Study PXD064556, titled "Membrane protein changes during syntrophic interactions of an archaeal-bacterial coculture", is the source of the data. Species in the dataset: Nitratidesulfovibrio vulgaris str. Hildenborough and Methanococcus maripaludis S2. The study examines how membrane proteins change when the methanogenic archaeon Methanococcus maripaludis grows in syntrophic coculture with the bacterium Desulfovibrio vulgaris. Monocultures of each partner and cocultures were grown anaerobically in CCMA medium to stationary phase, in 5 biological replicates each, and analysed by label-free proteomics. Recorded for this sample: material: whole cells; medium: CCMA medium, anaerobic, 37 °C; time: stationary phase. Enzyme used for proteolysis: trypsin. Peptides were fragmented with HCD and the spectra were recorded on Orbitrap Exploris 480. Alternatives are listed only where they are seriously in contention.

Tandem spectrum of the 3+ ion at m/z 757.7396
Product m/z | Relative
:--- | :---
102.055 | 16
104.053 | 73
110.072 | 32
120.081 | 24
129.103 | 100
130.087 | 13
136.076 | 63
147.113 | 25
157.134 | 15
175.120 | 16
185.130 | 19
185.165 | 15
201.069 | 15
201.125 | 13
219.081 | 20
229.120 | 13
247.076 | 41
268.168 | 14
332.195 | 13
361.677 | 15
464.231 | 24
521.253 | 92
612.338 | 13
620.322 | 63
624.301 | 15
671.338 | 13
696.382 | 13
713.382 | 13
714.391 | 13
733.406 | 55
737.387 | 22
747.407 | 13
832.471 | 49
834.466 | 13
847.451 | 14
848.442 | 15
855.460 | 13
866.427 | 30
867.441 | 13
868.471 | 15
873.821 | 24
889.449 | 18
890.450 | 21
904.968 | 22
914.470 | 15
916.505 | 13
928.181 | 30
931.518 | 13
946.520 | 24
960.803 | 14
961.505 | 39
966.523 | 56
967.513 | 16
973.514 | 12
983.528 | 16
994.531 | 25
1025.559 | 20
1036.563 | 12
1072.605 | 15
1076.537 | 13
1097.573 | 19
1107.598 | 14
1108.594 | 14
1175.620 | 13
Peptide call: ALADAGLTAAQIDEVVLVGGMTR
Confidence in the match: 0.99
PTMs: none | Chemical formula: C97H167N27O33S | Theoretical neutral mass: 2270.1940 Da | Share of listed intensity explained: 32% | Backbone bonds with an ion: 12 of 22 | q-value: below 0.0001 | From protein: Chaperone protein DnaK (dnaK, Q72DW8) | Organism: Nitratidesulfovibrio vulgaris | Measured neutral mass: 2270.197 Da | Residues the ladder does not order: A1-L2, A3-L7, D13-V15, G20-T22
Peaks accounted for: 102.055 imm(E) | 104.053 imm(M) | 157.134 a(2) | 175.120 y(1) | 185.130 b(2) | 464.231 y(4) | 521.253 y(5) | 612.338 b(7) | 620.322 y(6) | 713.382 b(8) | 733.406 y(7) | 832.471 y(8) | 855.460 b(10) | 983.528 b(11) | 1175.620 y(11)